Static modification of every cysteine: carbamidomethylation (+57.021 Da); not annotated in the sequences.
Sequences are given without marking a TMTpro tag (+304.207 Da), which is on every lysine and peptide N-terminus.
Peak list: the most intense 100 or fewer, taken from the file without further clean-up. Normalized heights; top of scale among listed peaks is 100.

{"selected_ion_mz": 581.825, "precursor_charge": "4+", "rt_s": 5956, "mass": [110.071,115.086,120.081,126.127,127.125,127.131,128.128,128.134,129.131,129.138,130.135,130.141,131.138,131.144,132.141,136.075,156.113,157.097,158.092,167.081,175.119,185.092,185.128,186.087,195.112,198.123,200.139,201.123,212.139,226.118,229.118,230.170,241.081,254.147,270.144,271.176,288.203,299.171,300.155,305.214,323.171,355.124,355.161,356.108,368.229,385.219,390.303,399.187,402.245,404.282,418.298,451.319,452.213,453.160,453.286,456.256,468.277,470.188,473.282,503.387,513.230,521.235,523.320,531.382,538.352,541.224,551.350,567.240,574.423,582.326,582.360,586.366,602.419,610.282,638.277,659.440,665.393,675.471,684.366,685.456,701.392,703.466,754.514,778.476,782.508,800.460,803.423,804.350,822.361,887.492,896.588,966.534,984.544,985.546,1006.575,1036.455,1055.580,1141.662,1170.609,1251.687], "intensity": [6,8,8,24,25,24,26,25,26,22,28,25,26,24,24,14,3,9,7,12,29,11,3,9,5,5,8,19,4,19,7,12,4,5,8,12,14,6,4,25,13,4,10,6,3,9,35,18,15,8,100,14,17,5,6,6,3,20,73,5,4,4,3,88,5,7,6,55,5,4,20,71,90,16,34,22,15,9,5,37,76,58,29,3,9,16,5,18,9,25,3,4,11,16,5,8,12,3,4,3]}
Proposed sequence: ILATPPQEDAPSVDIANIR (confidence 0.99)
Mods: only the fixed ones
Elemental formula: C96[13C]7H171N25[15N]2O33
Explained intensity: 82%
Bond coverage: 15 of 18
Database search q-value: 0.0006
Protein match: Transketolase (Tkt, P40142)
Location: 284-302
Residues whose order the peaks leave open: P5-E8
Fragment assignments:
  175.12 y1 +R
  288.20 y2 +I
  402.25 y3 +N
  473.28 y4 +A
  586.37 y5 +I
  701.39 y6 +D
  800.46 y7 +V
  887.49 y8 +S
  984.54 y9 +P
  1055.58 y10 +A
  1170.61 y11 +D
  418.30 b1 +I
  531.38 b2 +L
  602.42 b3 +A
  703.47 b4 +T
  158.09 y1-NH3
  271.18 y2-NH3
  385.22 y3-NH3
  456.26 y4-NH3
  684.37 y6-NH3
  966.53 y9-H2O
  685.46 b4-H2O
  782.51 b5-H2O
  1251.69 b9-H2O
  390.30 a1
  503.39 a2
  574.42 a3
  675.47 a4
  157.10 internal PS-CO
  167.08 internal PS-H2O
  185.09 internal PS
  185.13 internal LA
  186.09 internal AN
  195.11 internal PP
  198.12 internal PQ-CO
  201.12 internal DI-CO
  226.12 internal PQ
  229.12 internal DI
  270.14 internal ATP
  299.17 internal IAN
  300.16 internal DIA
  323.17 internal PPQ
  355.16 internal PQE
  399.19 internal PSVD
  452.21 internal PPQE
  470.19 internal PQED
  541.22 internal PQEDA
  567.24 internal PPQED
  638.28 internal PPQEDA
  305.21 tag ion
  126.13 reporter
  127.13 reporter
  127.13 reporter
  128.13 reporter
  128.13 reporter
  129.13 reporter
  129.14 reporter
  130.14 reporter
  130.14 reporter
  131.14 reporter
  131.14 reporter
  132.14 reporter

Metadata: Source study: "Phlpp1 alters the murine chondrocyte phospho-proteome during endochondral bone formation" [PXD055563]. Sample source (organism): Mus musculus. The sample: material: chondrocytes; extract: total protein (unenriched); fraction: 03. Enzyme used for proteolysis: trypsin. The spectra were recorded on Orbitrap Fusion Lumos.